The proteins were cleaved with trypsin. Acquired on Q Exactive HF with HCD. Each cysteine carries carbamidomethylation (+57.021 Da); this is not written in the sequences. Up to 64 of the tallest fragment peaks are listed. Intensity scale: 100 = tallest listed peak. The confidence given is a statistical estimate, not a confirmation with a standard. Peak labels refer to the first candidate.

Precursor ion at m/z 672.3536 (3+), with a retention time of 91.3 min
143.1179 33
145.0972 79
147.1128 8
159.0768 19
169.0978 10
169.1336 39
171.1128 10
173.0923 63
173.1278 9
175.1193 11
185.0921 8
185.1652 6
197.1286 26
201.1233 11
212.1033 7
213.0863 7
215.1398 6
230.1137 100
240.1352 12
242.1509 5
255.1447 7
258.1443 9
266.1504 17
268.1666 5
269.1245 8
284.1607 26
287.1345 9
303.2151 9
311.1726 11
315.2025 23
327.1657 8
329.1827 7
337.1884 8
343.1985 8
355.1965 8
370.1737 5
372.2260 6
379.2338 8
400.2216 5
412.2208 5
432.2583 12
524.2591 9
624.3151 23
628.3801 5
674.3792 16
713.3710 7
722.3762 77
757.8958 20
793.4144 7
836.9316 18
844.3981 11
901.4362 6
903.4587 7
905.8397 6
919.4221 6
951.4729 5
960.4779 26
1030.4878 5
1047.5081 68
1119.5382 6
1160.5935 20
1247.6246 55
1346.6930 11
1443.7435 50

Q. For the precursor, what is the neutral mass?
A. The m/z less the proton mass (1.00728), all multiplied by 3, is 2014.039 Da.

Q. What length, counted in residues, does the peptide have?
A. Peptide length = 20 residues.

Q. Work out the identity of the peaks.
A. {"147.1128": "y(1)", "303.2151": "y(2)", "432.2583": "y(3)", "674.3792": "y(5)", "903.4587": "y(7)", "960.4779": "y(8)", "1047.5081": "y(9)", "524.2591": "y(9)²⁺", "1160.5935": "y(10)", "1247.6246": "y(11)", "624.3151": "y(11)²⁺", "1346.6930": "y(12)", "1443.7435": "y(13)", "722.3762": "y(13)²⁺", "757.8958": "y(14)²⁺", "793.4144": "y(15)²⁺", "836.9316": "y(16)²⁺", "173.0923": "b(2)", "230.1137": "b(3)", "343.1985": "b(4)", "329.1827": "y(5)-NH3²⁺", "1030.4878": "y(9)-NH3", "713.3710": "y(13)-H2O²⁺", "212.1033": "b(3)-H2O", "412.2208": "b(5)-H2O", "145.0972": "a(2)", "315.2025": "a(4)", "143.1179": "internal GI-CO", "159.0768": "internal SA", "169.0978": "internal AP", "169.1336": "internal PV-CO", "171.1128": "internal GI", "173.1278": "internal IS-CO", "197.1286": "internal PV", "201.1233": "internal IS", "240.1352": "internal AAP", "242.1509": "internal AGI", "258.1443": "internal GIS", "266.1504": "internal PVS-H2O", "268.1666": "internal APV", "284.1607": "internal PVS", "327.1657": "internal SAAP", "355.1965": "internal APVS"}

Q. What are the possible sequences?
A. TAGISAAPVSISGNDLEERK, high

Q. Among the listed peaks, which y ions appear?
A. y1, y2, y3, y5, y7, y8, y9, y10, y11, y12, y13, y14, y15 and y16.